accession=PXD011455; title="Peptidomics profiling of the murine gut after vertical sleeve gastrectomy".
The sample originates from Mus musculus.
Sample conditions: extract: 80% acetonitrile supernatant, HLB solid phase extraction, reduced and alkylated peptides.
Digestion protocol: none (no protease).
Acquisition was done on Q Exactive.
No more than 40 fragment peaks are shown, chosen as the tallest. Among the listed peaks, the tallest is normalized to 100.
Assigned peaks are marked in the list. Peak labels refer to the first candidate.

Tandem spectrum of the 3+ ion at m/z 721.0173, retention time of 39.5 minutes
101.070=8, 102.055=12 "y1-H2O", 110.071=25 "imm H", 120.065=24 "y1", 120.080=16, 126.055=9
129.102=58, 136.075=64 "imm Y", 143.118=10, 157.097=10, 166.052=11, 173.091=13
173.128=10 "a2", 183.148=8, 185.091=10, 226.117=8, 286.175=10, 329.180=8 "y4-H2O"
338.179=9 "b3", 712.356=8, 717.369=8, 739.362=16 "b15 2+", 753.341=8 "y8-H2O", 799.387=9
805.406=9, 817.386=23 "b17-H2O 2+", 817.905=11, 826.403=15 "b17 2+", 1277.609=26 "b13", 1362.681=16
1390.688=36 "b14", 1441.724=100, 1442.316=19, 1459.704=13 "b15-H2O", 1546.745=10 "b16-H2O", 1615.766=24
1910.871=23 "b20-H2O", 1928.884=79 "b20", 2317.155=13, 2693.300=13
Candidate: SIHTKTTSGYSGGLSSSYGGLT (90%)
PTMs: none; Formula: C92H145N25O35; Calculated monoisotopic mass: 2160.0335 Da; Backbone bonds with an ion: 7 of 21; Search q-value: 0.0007; Species: Mus musculus; Observed mass: 2160.030 Da